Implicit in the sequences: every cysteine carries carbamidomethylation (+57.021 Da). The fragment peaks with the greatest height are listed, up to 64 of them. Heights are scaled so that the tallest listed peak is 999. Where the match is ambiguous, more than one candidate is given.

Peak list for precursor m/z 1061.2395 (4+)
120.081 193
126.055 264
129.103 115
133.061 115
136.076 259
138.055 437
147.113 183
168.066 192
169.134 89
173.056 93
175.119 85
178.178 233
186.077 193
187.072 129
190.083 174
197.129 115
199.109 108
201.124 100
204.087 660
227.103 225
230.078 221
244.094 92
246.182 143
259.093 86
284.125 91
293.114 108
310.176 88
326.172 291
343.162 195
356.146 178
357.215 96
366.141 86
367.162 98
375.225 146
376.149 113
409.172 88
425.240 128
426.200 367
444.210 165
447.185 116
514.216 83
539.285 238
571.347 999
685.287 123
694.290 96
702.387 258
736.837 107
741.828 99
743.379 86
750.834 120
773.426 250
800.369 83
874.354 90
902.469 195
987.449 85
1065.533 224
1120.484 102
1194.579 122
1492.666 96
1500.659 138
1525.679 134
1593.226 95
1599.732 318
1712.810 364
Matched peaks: imm(F) at 120.081, y1-H2O+ at 129.103, imm(Y) at 136.076, y1+ at 147.113, y2+ at 246.182, int PEG at 284.125, int PVE at 326.172, y3-H2O+ at 357.215, y3+ at 375.225, int PVEV at 425.240, int PEGTE at 514.216, y5+ at 571.347, b13++ at 694.290, y6+ at 702.387, b14-H2O++ at 741.828, b14++ at 750.834, y7+ at 773.426, b15++ at 800.369, y8+ at 902.469, y9+ at 1065.533, y10+ at 1194.579, b14+ at 1500.659, y13+ at 1525.679, b15+ at 1599.732, b16+ at 1712.810
Proposed sequence: AAGTECLQASHCTLVLPEGTEGSFSIDSEEYEAMPVEVK
Assignment confidence: 0.90
PTMs: only the fixed ones; Molecular formula: C180H281N45O67S3; Precursor mass error: +3.8 ppm; Bonds covered: 14 of 38; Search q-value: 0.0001; From protein: Acylglycerol kinase, mitochondrial (Agk, Q9ESW4); Observed mass: 4240.929 Da; Order taken from the database: A1-T13, P17-I26, D27-E29, P35-V36

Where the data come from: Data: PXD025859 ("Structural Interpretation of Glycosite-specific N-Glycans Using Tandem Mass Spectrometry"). Recorded for this sample: organism: Mus musculus; material: brain; treatment: untreated; extract: MAX glycopeptide enrichment. Proteins were cut into peptides with trypsin. MS2 spectra: HCD, acquired on Orbitrap Fusion Lumos.